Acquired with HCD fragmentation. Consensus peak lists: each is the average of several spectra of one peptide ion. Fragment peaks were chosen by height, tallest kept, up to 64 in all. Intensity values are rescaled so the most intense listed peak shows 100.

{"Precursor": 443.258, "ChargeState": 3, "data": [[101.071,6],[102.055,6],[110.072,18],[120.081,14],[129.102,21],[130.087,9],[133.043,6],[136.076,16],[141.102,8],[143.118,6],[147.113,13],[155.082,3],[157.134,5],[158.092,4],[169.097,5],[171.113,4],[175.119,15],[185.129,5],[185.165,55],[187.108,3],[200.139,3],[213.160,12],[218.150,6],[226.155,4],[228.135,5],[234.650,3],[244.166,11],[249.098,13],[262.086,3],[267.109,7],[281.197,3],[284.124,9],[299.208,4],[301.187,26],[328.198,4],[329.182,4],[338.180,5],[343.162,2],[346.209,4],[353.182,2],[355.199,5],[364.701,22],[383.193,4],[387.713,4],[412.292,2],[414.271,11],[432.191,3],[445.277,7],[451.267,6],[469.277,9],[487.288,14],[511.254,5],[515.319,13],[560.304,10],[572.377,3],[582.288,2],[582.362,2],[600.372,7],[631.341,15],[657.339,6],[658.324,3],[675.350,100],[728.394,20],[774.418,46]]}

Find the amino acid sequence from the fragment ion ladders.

The precursor m/z of 443.258 at charge 3+ translates to a neutral mass of 1326.752 Da.

We read the y series from the C-terminus, starting from water plus a proton (19.018):
y1 147.113: +128.095 = K
y2 218.150: +71.037 = A
y3 346.209: +128.059 = Q
y4 445.277: +99.068 = V
y5 560.304: +115.027 = D
y6 631.341: +71.037 = A
y7 728.394: +97.053 = P
From: last y ion; to: whole peptide (MH+); difference: 599.37 = residues not identified by this step

b series from the N-terminal end, starting value H+ (1.007):
b2 200.139: +199.132 = a mass that would fit A + K
b3 299.208: +99.069 = V
b5 487.288: +188.080 = a mass that would fit G + M, or S + T
b6 600.372: +113.084 = L/I

Partial sequence: [199.132 Da]V[188.080 Da]LPADVQAK. Any L could be I.

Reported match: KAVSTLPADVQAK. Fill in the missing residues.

Gap 199.132 -> KA (199.132)
Gap 188.080 -> ST (188.080)
Peptide mass: 1326.751 Da (calculated).

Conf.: 99%
Ion assignments: 101.071 is immonium Q | 129.102 is y1-H2O | 130.087 is y1-NH3 | 141.102 is b3-H2O++ | 147.113 is y1 | 200.139 is b2 | 218.150 is y2 | 281.197 is b3-H2O | 284.124 is internal PAD | 299.208 is b3 | 328.198 is y3-H2O | 329.182 is y3-NH3 | 343.162 is internal DVQ | 346.209 is y3 | 364.701 is y7++ | 383.193 is internal PADV | 445.277 is y4 | 469.277 is b5-H2O | 487.288 is b5 | 511.254 is internal PADVQ | 560.304 is y5 | 572.377 is a6 | 582.288 is internal PADVQA | 582.362 is b6-H2O | 600.372 is b6 | 631.341 is y6 | 728.394 is y7